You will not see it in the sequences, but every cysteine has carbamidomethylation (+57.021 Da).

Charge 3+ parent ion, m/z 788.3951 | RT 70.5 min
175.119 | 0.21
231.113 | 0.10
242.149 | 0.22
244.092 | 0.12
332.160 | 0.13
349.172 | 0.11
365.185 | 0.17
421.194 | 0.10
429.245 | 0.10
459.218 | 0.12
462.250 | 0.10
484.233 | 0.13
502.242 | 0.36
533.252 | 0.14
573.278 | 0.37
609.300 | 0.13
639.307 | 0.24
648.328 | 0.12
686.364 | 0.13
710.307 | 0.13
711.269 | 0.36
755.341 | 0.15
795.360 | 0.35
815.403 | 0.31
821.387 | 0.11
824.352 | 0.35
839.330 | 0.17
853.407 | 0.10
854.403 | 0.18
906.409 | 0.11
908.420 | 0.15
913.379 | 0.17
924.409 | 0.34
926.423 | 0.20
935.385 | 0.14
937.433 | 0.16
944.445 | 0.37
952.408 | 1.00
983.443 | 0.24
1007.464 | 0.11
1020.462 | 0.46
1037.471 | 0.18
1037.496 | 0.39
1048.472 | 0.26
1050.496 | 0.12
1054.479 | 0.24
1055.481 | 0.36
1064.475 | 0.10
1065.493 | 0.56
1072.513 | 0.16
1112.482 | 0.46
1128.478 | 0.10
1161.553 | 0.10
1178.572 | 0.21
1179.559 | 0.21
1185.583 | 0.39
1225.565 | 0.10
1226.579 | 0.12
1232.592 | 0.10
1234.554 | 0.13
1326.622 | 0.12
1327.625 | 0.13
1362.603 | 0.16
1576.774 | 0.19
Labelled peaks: y3 = 365.185; y4 = 502.242; y5 = 573.278; y6 = 686.364; y7 = 815.403; y8 = 944.445; y9 = 1072.513; y10 = 1185.583; b2 = 242.149; b6 = 710.307; b7 = 824.352; b8 = 952.408; b9 = 1065.493; b9++ = 533.252; b10 = 1178.572; y4-H2O = 484.233; y9-NH3 = 1055.481; b8-NH3 = 935.385; b9-NH3 = 1048.472; b10-NH3 = 1161.553; a8 = 924.409; a9 = 1037.496; internal QD = 244.092
Candidate: IQDSEHNQLLLQEEIAHSMK, secure, 99%
Modifications: none | Molecular formula: C100H163N29O35S | Theoretical neutral mass: 2362.1587 Da | Error: +2.0 ppm | Intensity explained: 49% | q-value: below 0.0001

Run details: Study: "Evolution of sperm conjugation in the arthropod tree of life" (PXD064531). The sample: organism: Cuerna striata; material: spermatostyles (pooled from several males); extract: SDS-PAGE gel slice, in-gel tryptic digest; fraction: gel slice 2. The protease used was trypsin. These spectra were measured on Orbitrap Fusion Lumos.